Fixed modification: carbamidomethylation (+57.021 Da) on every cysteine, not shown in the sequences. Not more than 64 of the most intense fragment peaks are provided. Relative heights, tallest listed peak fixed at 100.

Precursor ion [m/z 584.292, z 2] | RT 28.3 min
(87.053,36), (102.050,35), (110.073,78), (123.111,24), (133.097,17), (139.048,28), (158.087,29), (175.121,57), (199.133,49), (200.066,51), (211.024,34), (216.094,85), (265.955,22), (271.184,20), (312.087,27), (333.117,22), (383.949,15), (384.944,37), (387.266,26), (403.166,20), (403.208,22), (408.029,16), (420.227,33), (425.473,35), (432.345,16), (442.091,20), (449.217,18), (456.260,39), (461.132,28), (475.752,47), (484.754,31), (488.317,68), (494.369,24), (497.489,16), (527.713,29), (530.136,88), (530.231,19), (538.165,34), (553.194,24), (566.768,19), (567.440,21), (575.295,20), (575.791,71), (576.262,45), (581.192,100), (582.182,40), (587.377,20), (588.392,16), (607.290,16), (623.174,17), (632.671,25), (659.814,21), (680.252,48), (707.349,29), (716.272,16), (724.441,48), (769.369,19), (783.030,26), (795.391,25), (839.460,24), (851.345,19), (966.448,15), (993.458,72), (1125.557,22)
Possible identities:
- (fo)-GNEDHVTVIR - 0.80
Assigned peaks:
87.053: immonium N
110.073: immonium H
175.121: y1
200.066: b2
312.087: b3-17
387.266: y3
475.752: y8-18^2
484.754: y8^2
488.317: y4
553.194: a5
575.295: prec-18^2
581.192: b5
587.377: y5
680.252: b6
724.441: y6
839.460: y7
993.458: b9

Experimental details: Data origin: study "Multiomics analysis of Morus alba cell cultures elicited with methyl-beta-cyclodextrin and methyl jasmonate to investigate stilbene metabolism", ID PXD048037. The sample was prepared from Morus alba. Sample conditions: material: suspension culture cells; extract: total protein, phenol extraction, tryptic digest; treatment: control (unelicited); time: 72 h. The digesting enzyme was trypsin. The peptide ions were fragmented by CID; the mass spectrometer was 6550 iFunnel Q-TOF LC/MS.